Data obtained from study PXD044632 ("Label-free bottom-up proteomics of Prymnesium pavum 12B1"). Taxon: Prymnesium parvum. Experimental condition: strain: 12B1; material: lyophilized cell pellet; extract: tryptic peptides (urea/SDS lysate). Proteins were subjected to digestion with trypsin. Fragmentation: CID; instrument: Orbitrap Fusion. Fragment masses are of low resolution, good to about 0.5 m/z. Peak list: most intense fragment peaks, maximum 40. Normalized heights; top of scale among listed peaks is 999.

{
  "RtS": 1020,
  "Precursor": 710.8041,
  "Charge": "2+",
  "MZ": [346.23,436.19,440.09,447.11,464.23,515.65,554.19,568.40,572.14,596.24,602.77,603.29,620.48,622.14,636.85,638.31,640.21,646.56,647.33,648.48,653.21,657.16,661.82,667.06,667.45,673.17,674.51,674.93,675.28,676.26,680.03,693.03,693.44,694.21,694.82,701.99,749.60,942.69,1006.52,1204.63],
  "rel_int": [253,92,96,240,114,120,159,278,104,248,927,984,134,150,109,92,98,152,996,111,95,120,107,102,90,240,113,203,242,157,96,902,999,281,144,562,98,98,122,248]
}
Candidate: SEPTQEESAEGEK
Confidence in the match: very high, 99%
Molecular formula: C56H89N15O28
Monoisotopic mass: 1419.6001 Da
Cleavages seen: 6 of 12
Source protein: PWWP domain-containing protein (AB1Y20_020082, A0AB34JU57)
Species: Prymnesium parvum
Precursor neutral mass: 1419.594 Da
Fragment ions:
m/z 440.09: y8++
m/z 602.77: y11++
m/z 620.48: y6
m/z 667.45: y12++
m/z 701.99: parent-H2O++
m/z 749.60: y7
m/z 1006.52: y9
m/z 1204.63: y11